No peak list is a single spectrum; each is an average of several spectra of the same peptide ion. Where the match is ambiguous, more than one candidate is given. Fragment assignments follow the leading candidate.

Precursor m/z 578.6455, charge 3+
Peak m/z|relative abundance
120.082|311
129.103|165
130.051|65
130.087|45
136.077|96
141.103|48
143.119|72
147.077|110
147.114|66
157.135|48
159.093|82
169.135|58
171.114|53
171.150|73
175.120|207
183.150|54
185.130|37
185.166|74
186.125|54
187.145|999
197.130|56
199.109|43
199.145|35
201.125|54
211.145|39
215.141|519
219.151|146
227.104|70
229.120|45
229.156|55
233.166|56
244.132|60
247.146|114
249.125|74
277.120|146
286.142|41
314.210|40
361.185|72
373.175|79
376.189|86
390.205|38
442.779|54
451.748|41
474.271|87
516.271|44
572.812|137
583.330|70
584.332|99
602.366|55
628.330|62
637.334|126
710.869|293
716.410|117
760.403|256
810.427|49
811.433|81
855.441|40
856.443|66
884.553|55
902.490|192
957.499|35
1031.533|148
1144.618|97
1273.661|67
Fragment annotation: y1 175.12, y3 361.19, y4 474.27, y5 602.37, y6 716.41, y7 902.49, y7²⁺ 451.75, y8 1031.53, y8²⁺ 516.27, y9 1144.62, y9²⁺ 572.81, y10 1273.66, y10²⁺ 637.33, y11²⁺ 710.87, y12²⁺ 760.40, b2 215.14, b3 314.21, y10-H2O²⁺ 628.33, b2-H2O 197.13, a2 187.15, internal-LA-CO 157.14, internal-LA 185.13, internal-VF-CO 219.15, internal-VF 247.15, internal-FE-CO 249.13, internal-FE 277.12, internal-VFE 376.19, internal-FEL 390.21, F immonium 120.08, W immonium 159.09
Match: TLVFELEWNKLADR (0.99)
Modified residues: none | Chemical formula: C80H124N20O23 | Monoisotopic mass: 1732.9148 Da | Matched intensity: 69% | Bond coverage: 11 of 13 | Order taken from the database: T1-L2, A12-D13

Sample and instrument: Source species: Escherichia coli. Frag. method: HCD.